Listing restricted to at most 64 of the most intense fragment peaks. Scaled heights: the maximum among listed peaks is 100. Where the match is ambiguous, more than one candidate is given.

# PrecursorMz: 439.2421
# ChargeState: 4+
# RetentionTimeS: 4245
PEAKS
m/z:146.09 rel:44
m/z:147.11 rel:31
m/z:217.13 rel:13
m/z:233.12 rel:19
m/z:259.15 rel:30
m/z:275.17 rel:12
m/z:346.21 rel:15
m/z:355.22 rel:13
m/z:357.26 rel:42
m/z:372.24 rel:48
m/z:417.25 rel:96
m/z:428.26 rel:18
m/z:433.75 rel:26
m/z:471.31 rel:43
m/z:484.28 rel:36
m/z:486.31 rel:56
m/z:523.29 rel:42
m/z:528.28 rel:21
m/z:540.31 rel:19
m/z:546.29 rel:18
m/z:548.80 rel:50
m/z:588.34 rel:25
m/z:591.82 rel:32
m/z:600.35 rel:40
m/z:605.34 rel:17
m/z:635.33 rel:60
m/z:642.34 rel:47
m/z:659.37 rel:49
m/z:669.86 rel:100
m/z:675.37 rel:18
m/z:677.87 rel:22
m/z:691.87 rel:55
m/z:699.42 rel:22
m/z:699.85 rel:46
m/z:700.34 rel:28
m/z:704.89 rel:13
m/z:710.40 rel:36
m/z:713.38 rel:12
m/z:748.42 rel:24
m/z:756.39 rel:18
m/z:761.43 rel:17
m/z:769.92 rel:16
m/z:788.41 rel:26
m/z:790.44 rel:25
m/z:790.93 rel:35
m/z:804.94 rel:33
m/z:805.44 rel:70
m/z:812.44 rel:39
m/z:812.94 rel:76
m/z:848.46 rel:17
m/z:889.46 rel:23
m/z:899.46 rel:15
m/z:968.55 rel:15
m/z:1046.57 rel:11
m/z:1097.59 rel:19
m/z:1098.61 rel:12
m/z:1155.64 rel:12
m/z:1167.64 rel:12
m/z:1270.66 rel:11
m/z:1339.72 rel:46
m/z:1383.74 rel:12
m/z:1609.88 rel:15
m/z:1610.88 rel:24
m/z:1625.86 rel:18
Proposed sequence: QALSEIETRHSEIIK
ID confidence: firm, 99%
Error: +1.3 ppm
Share of listed intensity explained: 58%
Cleavages seen: 14 of 14
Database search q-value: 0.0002
Protein match: Syntaxin-1A (Stx1a, O35526)
Taxon: Mus musculus
Measured neutral mass: 1752.939 Da
Order not fixed by the main ion series: none
Explained peaks:
147.11: y1 +K
357.26: z3 +IIK
486.31: z4 +E
710.40: z6 +HS
433.75: z7(2+) +R
484.28: z8(2+) +T
548.80: z9(2+) +E
605.34: z10(2+) +I
669.86: z11(2+) +E
713.38: z12(2+) +S
769.92: z13(2+) +L
805.44: z14(2+) +A
146.09: c1 +Q
217.13: c2 +A
417.25: c4 +LS
546.29: c5 +E
659.37: c6 +I
788.41: c7 +E
889.46: c8 +T
523.29: c9(2+) +R
591.82: c10(2+) +H
635.33: c11(2+) +S
699.85: c12(2+) +E
756.39: c13(2+) +I
812.94: c14(2+) +I
968.55: z8+H
1097.59: z9+H
1339.72: z11+H
1610.88: z14+H

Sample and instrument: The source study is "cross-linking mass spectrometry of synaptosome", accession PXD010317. This one is from Mus musculus. The sample: run type: fraction series; strain: C57BL/6; material: hippocampus; extract: synaptosome fraction; treatment: DSSO cross-linking; fraction: SCX fraction 19. Peptides were produced with trypsin as the protease. MS2 spectra: ETD, acquired on LTQ Orbitrap Elite.